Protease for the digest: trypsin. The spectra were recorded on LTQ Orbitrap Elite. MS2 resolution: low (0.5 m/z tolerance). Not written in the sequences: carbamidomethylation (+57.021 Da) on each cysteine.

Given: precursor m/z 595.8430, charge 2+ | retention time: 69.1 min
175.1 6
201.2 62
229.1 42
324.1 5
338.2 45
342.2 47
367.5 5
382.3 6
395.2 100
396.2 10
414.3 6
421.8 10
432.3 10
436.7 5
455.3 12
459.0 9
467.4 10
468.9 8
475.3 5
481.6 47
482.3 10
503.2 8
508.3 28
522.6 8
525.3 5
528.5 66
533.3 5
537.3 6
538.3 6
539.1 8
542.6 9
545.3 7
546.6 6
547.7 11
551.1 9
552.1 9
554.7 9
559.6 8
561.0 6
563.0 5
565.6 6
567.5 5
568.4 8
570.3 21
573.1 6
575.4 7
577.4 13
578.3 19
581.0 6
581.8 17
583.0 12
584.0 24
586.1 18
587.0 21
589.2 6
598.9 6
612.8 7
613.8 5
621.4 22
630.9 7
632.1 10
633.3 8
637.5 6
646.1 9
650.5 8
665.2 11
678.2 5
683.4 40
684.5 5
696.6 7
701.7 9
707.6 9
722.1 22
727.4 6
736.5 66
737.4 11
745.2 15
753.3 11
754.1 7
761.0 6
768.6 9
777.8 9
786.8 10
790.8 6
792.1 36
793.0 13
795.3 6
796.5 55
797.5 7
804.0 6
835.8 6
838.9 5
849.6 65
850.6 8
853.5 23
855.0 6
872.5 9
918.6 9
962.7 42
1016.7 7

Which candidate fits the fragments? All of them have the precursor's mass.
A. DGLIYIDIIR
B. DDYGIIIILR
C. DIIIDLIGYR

C

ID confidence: 0.99
What each peak is: 175.1: y1; 338.2: y2; 395.2: y3; 508.3: y4; 621.4: y5; 736.5: y6; 849.6: y7; 962.7: y8; 481.6: y8 2+; 229.1: b2; 342.2: b3; 455.3: b4; 570.3: b5; 683.4: b6; 796.5: b7; 853.5: b8; 201.2: a2; 768.6: a7; 587.0: parent-H2O 2+; 396.2: y3 13C; 684.5: b6 13C; 737.4: y6 13C; 797.5: b7 13C; 850.6: y7 13C